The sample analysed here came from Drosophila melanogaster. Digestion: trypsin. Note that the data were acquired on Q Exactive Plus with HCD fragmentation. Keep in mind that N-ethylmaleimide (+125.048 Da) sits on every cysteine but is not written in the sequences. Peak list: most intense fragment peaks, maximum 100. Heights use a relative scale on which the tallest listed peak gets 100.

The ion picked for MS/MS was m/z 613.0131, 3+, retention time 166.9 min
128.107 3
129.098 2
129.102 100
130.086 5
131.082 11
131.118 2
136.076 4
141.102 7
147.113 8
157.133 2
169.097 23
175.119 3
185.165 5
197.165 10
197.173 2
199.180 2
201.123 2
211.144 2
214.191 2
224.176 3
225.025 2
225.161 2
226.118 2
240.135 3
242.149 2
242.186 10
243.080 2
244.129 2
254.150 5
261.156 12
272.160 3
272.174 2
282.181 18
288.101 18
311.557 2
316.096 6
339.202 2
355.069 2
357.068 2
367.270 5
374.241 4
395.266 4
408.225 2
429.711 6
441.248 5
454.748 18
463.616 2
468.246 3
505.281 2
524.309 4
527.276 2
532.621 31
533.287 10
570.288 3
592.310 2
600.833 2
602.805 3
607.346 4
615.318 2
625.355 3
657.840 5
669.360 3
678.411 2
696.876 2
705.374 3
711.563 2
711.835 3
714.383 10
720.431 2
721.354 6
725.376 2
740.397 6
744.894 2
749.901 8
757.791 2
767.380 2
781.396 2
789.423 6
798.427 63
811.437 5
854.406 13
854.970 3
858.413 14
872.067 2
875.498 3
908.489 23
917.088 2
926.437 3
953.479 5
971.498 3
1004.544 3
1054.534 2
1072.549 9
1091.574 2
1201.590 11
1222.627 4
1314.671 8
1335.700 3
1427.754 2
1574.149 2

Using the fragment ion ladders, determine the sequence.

Precursor m/z 613.0131 at 3+ works out to 1836.017 Da neutral mass.

y series, reading in from the C-terminus, initial value water plus a proton (19.018):
y1 147.113: +128.095 = K
y2 261.156: +114.043 = N
y3 374.241: +113.085 = L/I
y4 505.281: +131.040 = M
y5 592.310: +87.029 = S
y6 721.354: +129.044 = E
y7 858.413: +137.059 = H
y8 971.498: +113.085 = L/I
y9 1072.549: +101.051 = T
y10 1201.590: +129.041 = E
y11 1314.671: +113.081 = L/I
y12 1427.754: +113.083 = L/I
The gap from the last y ion to the whole peptide (MH+) is 409.27, which corresponds to unidentified residues

That gives (409.27 Da)LLETLHESMLNK; these steps do not settle the rest. Read L as L or I.

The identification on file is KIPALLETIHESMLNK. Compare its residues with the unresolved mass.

KIPA accounts for the 409.27 gap (calc. 409.269).
Total: 1836.018 Da calculated, 1836.017 Da from the precursor.

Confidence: 99%
Ion assignments: 129.102 -> y1-H2O; 130.086 -> y1-NH3; 131.082 -> y2²⁺; 147.113 -> y1; 214.191 -> a2; 224.176 -> b2-H2O; 225.161 -> b2-NH3; 242.186 -> b2; 244.129 -> y2-NH3; 261.156 -> y2; 282.181 -> IPA internal; 374.241 -> y3; 395.266 -> IPAL internal; 429.711 -> y7²⁺; 505.281 -> y4; 524.309 -> PALLE internal; 532.621 -> y14³⁺; 592.310 -> y5; 625.355 -> PALLET internal; 657.840 -> y11²⁺; 705.374 -> y12-H2O²⁺; 714.383 -> y12²⁺; 721.354 -> y6; 749.901 -> y13²⁺; 789.423 -> y14-H2O²⁺; 798.427 -> y14²⁺; 854.970 -> y15²⁺; 858.413 -> y7; 971.498 -> y8; 1054.534 -> y9-H2O; 1072.549 -> y9; 1201.590 -> y10; 1314.671 -> y11; 1427.754 -> y12